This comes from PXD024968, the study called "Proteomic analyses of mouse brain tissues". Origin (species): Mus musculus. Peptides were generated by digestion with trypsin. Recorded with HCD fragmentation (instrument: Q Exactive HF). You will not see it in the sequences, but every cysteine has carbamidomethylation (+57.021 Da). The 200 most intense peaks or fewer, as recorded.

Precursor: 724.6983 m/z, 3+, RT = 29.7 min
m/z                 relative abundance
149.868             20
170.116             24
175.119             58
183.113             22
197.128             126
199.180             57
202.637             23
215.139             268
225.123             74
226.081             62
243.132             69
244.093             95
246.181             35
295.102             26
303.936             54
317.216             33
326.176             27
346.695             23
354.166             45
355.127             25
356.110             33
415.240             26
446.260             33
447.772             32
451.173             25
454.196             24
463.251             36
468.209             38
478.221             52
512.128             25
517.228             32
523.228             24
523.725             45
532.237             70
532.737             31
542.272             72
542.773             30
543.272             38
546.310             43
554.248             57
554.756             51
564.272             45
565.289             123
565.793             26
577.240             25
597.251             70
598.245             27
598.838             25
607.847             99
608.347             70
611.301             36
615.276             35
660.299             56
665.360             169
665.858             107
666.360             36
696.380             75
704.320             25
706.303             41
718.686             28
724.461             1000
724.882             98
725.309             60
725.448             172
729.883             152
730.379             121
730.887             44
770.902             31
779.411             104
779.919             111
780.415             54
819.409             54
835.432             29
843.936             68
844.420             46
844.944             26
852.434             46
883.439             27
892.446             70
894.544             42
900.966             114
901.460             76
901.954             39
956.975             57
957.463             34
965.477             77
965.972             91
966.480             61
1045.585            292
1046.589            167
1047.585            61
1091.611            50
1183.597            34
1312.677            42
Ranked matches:
#1 ELENEVEN(deam)EQKRNIEAVK	80%
#2 ELENEVENEQKRN(deam)IEAVK	10%
#3 ELENEVENEQ(deam)KRNIEAVK	5%
Precursor neutral mass: 2171.073 Da
Ions assigned (first sequence): 215.139 = a(2), 225.123 = b(2)-H2O, 226.081 = EN-H2O internal, 243.132 = b(2), 244.093 = EN internal, 246.181 = y(2), 317.216 = y(3), 354.166 = b(3)-H2O, 415.240 = y(7)++, 446.260 = y(4), 468.209 = b(4)-H2O, 597.251 = b(5)-H2O, 598.245 = b(5)-NH3, 598.838 = y(10)-H2O++, 607.847 = y(10)++, 608.347 = y(10)++ isotope, 665.360 = y(11)++, 665.858 = y(11)++ isotope, 666.360 = y(11)++ 2nd isotope, 718.686 = parent-H2O+++, 729.883 = y(12)++, 730.379 = y(12)++ isotope, 730.887 = y(12)++ 2nd isotope, 770.902 = y(13)-NH3++, 779.411 = y(13)++, 779.919 = y(13)++ isotope, 780.415 = y(13)++ 2nd isotope, 835.432 = y(14)-NH3++, 843.936 = y(14)++, 892.446 = y(15)-NH3++, 900.966 = y(15)++, 901.460 = y(15)++ isotope, 956.975 = y(16)-NH3++, 965.477 = y(16)++, 965.972 = y(16)++ isotope, 966.480 = y(16)++ 2nd isotope, 1312.677 = y(11)-NH3